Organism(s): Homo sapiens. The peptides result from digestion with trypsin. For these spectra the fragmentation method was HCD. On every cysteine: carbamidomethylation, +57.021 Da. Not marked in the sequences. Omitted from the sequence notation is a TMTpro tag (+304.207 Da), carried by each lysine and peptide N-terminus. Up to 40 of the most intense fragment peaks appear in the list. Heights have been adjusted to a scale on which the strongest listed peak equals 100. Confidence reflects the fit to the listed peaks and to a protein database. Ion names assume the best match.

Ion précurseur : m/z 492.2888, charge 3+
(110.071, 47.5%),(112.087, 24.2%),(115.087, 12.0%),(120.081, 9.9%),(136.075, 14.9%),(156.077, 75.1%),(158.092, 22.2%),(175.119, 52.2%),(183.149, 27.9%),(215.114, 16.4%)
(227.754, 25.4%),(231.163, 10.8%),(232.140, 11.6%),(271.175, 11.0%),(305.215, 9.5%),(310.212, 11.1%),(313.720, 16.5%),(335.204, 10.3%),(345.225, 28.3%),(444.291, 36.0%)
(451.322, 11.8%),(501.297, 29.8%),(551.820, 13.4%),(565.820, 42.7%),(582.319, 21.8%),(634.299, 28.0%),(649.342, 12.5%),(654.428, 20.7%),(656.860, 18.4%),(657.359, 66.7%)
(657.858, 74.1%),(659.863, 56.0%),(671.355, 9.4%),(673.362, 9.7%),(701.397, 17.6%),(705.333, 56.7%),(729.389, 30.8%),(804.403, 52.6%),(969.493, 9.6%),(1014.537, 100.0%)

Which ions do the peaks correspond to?
y1 at 175.119, y2 at 232.140, y3 at 345.225, y5 at 634.299, y6 at 705.333, y7 at 804.403, y9 at 1014.537, b1^2 at 231.163, b6^2 at 501.297, b7^2 at 565.820, y1-17 at 158.092, y2-17 at 215.114, b2-17^2 at 271.175, b3-17 at 654.428, int PIV at 310.212, Imm-R-17 at 112.087, tag ion at 305.215

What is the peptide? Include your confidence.
RPIVACELGR (99%)

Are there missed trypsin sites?
Missed cleavages: none.

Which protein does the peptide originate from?
Replication termination factor 2 (RTF2, Q9BY42), residues 46 to 55.

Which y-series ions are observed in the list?
y1, y2, y3, y5, y6, y7 and y9.